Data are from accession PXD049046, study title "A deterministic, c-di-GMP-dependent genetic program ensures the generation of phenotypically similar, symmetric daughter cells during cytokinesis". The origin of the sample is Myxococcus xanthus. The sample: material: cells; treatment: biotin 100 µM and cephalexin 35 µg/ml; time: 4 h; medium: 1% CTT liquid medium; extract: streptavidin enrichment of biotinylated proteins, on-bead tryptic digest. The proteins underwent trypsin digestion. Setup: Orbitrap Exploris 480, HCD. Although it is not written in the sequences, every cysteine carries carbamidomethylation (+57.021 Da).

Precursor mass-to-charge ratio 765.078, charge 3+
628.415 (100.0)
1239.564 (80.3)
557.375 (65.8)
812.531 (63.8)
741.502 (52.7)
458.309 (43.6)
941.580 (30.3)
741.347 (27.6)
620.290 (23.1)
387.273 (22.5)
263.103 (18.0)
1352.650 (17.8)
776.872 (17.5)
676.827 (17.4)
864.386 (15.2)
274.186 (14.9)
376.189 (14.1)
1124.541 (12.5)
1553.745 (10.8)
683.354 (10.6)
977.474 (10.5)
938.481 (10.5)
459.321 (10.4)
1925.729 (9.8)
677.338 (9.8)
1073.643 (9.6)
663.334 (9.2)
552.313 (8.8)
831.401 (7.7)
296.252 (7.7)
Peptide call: DFIVAHPSAADDLEALAVAIVR
Chance of being right: 0.99
Runners-up: none close
Elemental formula: C103H165N27O32
Theoretical neutral mass: 2292.2114 Da
Matched intensity: 85%
Backbone bonds with an ion: 14 of 21
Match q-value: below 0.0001
Neutral mass: 2292.212 Da
Peak identities:
628.415 → y6+
1239.564 → b12+
557.375 → y5+
812.531 → y8+
741.502 → y7+
458.309 → y4+
941.580 → y9+
741.347 → b14++
620.290 → b12++
387.273 → y3+
263.103 → b2+
1352.650 → b13+
776.872 → b15++
676.827 → b13++
274.186 → y2+
376.189 → b3+
1124.541 → b11+
683.354 → b6+
938.481 → b9+